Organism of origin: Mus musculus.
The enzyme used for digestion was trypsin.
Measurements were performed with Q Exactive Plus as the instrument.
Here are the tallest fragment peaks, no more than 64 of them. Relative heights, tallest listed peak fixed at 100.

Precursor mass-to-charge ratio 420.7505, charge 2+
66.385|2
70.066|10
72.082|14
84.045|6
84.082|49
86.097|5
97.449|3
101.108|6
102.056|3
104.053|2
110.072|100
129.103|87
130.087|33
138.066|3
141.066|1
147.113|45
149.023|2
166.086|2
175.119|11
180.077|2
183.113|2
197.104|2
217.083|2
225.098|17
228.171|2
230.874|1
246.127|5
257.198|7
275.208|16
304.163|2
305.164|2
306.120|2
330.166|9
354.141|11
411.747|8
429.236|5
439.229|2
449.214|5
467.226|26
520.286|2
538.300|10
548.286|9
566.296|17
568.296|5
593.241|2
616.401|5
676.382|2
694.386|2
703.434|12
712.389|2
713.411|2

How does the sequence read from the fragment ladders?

From precursor m/z 420.7505 and charge 2+, the neutral mass comes to 839.486 Da.

y-ion ladder, read starting at the C-terminus, from H2O plus a proton (19.018):
y1 147.113: +128.095 = K
y2 275.208: +128.095 = K
y? 616.401: +341.193 = an open gap
y? 703.434: +87.033 = S
Last y -> MH+ (whole peptide): 137.06 = H

b series, N-terminal end first, starting from the mass of a proton (1.007):
b2 225.098: +224.091 = a gap (could be H + S, in either order)
b3 354.141: +129.043 = E
b4 467.226: +113.085 = L/I
b5 566.296: +99.070 = V
b6 694.386: +128.090 = K
Mass difference, last b ion to MH+ minus H2O: 128.10 = K

It matches HSELVKK, which is 839.487 Da by calculation. Caveat: nothing in these steps tells L from I.

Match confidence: 99%
Peak assignments: y1 at 147.113; y2 at 275.208; y5 at 616.401; y6 at 703.434; b2 at 225.098; b3 at 354.141; b4 at 467.226; b5 at 566.296; b6 at 694.386; y1-H2O at 129.103; y1-NH3 at 130.087; y2-H2O at 257.198; b4-H2O at 449.214; b5-H2O at 548.286; b6-H2O at 676.382; a2 at 197.104; a4 at 439.229; a5 at 538.300; precursor-H2O++ at 411.747; internal-SE at 217.083; internal-VK at 228.171; internal-SEL at 330.166; internal-SELV at 429.236; V immonium at 72.082; E-H2O immonium at 84.045; K-NH3 immonium at 84.082; L/I immonium at 86.097; K immonium at 101.108; E immonium at 102.056; H immonium at 110.072